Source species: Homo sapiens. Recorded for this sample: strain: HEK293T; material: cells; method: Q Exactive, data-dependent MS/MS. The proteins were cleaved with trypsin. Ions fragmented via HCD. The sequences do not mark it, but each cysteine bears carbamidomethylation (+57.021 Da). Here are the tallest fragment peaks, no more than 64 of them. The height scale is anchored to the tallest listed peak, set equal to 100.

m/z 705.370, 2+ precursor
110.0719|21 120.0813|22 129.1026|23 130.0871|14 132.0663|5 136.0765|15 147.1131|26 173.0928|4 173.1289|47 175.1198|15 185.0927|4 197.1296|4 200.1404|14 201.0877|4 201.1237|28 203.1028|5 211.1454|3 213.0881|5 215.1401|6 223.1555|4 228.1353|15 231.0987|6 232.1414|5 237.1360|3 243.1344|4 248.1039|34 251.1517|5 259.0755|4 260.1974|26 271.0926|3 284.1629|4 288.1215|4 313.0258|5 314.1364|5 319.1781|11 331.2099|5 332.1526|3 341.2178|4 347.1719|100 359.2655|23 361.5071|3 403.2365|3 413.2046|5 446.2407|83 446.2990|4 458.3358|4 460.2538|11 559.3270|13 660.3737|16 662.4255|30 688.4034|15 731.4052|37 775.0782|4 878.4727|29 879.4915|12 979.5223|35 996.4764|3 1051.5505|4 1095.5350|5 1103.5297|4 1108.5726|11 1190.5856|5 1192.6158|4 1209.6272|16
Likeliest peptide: SLTQ[Deamidated]TFATVEVGR
Confidence: firm
Could also be: none
Mods: deamidation on Q4 | Monoisotopic mass: 1408.7198 Da | Bond coverage: 11 of 12 | Stretches of unproven order: S1-L2
Peak assignments: 175.1198 y(1)+, 232.1414 y(2)+, 331.2099 y(3)+, 460.2538 y(4)+, 559.3270 y(5)+, 660.3737 y(6)+, 731.4052 y(7)+, 878.4727 y(8)+, 979.5223 y(9)+, 1108.5726 y(10)+, 1209.6272 y(11)+, 201.1237 b(2)+, 284.1629 b(3)-H2O+, 413.2046 b(4)-H2O+, 173.1289 a(2)+, 120.0813 imm(F)